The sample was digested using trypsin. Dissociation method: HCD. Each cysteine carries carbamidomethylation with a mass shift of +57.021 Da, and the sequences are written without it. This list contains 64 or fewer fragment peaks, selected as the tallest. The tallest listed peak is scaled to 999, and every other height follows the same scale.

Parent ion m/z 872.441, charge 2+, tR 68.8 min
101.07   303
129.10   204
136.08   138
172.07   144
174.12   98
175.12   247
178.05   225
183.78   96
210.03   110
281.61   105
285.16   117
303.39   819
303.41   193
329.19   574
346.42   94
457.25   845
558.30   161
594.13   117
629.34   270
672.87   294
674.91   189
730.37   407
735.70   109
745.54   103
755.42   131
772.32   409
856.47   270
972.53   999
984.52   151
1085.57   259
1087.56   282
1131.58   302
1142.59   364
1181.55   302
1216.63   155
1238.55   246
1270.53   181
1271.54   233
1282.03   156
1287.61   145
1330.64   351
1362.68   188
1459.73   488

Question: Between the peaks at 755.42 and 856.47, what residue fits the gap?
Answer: With a residue mass of 101.05, threonine (T) matches the gap of 101.05.

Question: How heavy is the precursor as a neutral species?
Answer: Neutral mass: 1742.867 Da; formula: (m/z − 1.00728) × 2.

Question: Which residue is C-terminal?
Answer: R (arginine).

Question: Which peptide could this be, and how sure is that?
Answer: VGQPGYGTQTGQIGAPGR [good]

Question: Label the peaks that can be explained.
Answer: y1 = 175.12, y3 = 329.19, y5 = 457.25, y8 = 755.42, y9 = 856.47, y10 = 984.52, y11 = 1085.57, y12 = 1142.59, y14 = 1362.68, y15 = 1459.73, y15++ = 730.37, b3 = 285.16, a2 = 129.10, Imm-Q = 101.07, Imm-Y = 136.08

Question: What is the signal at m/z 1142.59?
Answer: The peak at m/z 1142.59 is the ion y12, which here means the last 12 residues (GTQTGQIGAPGR), charge 1+.

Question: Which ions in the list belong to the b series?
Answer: b3.

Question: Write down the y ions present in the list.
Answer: y1, y3, y5, y8, y9, y10, y11, y12, y14 and y15.